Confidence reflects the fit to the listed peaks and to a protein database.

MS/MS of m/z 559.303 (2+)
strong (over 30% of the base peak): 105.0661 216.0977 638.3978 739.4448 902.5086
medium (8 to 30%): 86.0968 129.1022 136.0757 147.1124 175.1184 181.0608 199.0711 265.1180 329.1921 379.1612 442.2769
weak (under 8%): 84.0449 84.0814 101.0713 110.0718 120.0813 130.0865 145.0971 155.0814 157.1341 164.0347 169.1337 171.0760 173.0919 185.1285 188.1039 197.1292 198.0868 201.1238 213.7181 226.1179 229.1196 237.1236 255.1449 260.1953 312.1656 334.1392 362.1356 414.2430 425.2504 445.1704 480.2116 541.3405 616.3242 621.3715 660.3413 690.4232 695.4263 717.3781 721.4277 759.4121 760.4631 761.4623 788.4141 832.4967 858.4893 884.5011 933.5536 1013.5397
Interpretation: SQYTPVLGPR [0.50] or SQYTPVIGPR [0.50]
The I/L forms fit the peaks equally well.
Fragment annotation (best match):
mz,ion
175.1184,y1
329.1921,y3
442.2769,y4
541.3405,y5
638.3978,y6
739.4448,y7
902.5086,y8
216.0977,b2
379.1612,b3
480.2116,b4
255.1449,y2-NH3
312.1656,y3-NH3
425.2504,y4-NH3
621.3715,y6-NH3
721.4277,y7-H2O
884.5011,y8-H2O
1013.5397,y9-NH3
198.0868,b2-H2O
199.0711,b2-NH3
362.1356,b3-NH3
188.1039,a2
155.0814,internal GP
169.1337,internal PV-CO
197.1292,internal PV
237.1236,internal YT-CO
265.1180,internal YT
84.0449,immonium Q-NH3
86.0968,immonium L/I
101.0713,immonium Q
136.0757,immonium Y

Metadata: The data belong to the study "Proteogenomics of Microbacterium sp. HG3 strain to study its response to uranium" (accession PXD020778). Species sampled: Microbacterium sp. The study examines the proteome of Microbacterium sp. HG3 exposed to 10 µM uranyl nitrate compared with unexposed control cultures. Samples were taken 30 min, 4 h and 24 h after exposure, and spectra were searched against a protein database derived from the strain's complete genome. Recorded for this sample: strain: HG3. Proteins were proteolysed with trypsin. The experiment used Q Exactive HF as its mass spectrometer.